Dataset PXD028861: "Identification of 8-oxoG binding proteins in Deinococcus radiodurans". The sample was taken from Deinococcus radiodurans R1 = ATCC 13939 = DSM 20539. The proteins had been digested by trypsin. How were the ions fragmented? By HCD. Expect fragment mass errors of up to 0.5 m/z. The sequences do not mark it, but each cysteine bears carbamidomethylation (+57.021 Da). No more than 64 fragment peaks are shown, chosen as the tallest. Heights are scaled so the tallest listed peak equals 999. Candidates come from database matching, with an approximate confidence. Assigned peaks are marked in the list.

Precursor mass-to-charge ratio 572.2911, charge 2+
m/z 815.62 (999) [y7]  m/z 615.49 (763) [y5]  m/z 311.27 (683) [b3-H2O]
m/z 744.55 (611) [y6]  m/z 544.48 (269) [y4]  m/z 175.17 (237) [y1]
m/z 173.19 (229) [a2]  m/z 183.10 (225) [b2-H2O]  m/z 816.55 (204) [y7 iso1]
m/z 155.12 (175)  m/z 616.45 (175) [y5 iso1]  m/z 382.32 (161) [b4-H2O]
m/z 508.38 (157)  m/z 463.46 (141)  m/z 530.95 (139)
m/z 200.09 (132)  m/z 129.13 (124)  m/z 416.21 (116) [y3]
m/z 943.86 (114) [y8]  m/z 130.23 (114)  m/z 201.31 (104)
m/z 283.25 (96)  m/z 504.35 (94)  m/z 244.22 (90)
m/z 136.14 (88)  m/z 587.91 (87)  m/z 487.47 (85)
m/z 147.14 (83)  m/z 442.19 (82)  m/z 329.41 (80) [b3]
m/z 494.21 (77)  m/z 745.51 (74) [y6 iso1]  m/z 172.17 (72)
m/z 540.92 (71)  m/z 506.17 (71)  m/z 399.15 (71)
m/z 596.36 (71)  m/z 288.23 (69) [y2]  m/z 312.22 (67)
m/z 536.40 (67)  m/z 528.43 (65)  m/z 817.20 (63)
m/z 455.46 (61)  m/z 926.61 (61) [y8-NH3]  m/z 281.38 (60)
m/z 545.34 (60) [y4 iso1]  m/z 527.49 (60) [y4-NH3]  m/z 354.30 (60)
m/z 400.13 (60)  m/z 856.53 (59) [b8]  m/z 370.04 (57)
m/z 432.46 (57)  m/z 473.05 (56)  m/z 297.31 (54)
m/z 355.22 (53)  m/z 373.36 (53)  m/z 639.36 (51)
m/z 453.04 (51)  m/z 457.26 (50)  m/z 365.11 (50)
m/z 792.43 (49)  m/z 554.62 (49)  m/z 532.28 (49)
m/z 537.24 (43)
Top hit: EAQAEAQQIR, confident
Mods: none
Formula: C46H78N16O18
Calculated monoisotopic mass: 1142.5680 Da
Error: -0.3 ppm
Intensity explained: 60%
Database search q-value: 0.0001
Residues whose order the peaks leave open: E1-A2